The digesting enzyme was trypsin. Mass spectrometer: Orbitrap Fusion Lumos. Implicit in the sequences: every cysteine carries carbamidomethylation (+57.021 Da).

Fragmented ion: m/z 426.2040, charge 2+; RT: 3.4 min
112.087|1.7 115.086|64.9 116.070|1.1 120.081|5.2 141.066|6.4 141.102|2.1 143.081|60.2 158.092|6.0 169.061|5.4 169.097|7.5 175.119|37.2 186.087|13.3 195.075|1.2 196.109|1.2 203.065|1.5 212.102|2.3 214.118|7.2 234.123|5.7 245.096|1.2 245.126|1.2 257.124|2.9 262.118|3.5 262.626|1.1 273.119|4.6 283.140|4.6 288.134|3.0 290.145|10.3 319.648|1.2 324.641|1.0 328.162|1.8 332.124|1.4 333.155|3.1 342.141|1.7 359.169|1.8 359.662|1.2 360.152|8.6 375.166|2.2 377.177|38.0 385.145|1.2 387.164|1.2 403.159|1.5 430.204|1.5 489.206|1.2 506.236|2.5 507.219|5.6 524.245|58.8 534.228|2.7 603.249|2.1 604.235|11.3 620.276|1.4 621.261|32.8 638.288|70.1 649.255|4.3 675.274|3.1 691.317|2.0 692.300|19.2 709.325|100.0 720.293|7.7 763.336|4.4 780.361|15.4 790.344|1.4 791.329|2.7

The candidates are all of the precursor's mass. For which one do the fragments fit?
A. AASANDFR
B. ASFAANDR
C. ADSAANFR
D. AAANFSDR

The answer is AAANFSDR, option D. A count of matched b and y ions gives 4 for A, 4 for B, 2 for C and 12 for D.

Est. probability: 99%
Interpreted peaks: 112.087 -> immonium R-NH3 | 115.086 -> a2+ | 120.081 -> immonium F | 143.081 -> b2+ | 158.092 -> y1-NH3+ | 175.119 -> y1+ | 186.087 -> internal AN | 196.109 -> b3-H2O+ | 203.065 -> internal SD | 214.118 -> b3+ | 234.123 -> internal NF-CO | 257.124 -> internal AAN | 262.118 -> internal NF | 262.626 -> y4++ | 273.119 -> y2-NH3+ | 290.145 -> y2+ | 319.648 -> y5++ | 328.162 -> b4+ | 333.155 -> internal ANF | 359.169 -> y3-H2O+ | 360.152 -> y3-NH3+ | 377.177 -> y3+ | 506.236 -> y4-H2O+ | 507.219 -> y4-NH3+ | 524.245 -> y4+ | 620.276 -> y5-H2O+ | 621.261 -> y5-NH3+ | 638.288 -> y5+ | 691.317 -> y6-H2O+ | 692.300 -> y6-NH3+ | 709.325 -> y6+ | 763.336 -> y7-NH3+ | 780.361 -> y7+